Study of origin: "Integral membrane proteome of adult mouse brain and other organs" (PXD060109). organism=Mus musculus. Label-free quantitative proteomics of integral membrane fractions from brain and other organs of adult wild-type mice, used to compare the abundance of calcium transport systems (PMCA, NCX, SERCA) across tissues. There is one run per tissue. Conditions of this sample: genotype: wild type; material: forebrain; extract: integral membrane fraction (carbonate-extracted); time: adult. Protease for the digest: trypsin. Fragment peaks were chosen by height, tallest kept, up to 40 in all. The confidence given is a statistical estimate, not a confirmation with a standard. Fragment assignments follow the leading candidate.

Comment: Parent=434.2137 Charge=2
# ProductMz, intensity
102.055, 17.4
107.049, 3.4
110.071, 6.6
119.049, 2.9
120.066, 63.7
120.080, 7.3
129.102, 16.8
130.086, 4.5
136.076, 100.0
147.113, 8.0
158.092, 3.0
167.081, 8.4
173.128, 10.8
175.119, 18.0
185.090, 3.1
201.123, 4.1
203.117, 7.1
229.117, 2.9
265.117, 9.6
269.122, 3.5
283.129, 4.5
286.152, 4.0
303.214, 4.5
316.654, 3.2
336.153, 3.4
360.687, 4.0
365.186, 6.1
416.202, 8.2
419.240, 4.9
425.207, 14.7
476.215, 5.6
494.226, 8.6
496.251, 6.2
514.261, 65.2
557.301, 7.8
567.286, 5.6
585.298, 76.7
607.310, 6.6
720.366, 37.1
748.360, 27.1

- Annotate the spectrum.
  - y1, 120.066
- y2, 283.129
- b2, 286.152
- b4, 514.261
- b5, 585.298
- b6, 748.360
- y2-H2O, 265.117
- y3-H2O, 336.153
- y6-H2O, 720.366
- y6-H2O++, 360.687
- b2-NH3, 269.122
- b4-H2O, 496.251
- b5-H2O, 567.286
- a1, 102.055
- a5, 557.301
- parent-H2O++, 425.207
- internal LN[+0.9840]-CO, 201.123
- internal LN[+0.9840], 229.117
- Y immonium, 136.076

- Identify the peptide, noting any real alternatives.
  ERLN[+0.9840]AYT (prob. 0.95)

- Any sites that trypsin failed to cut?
  n = 1; after R2.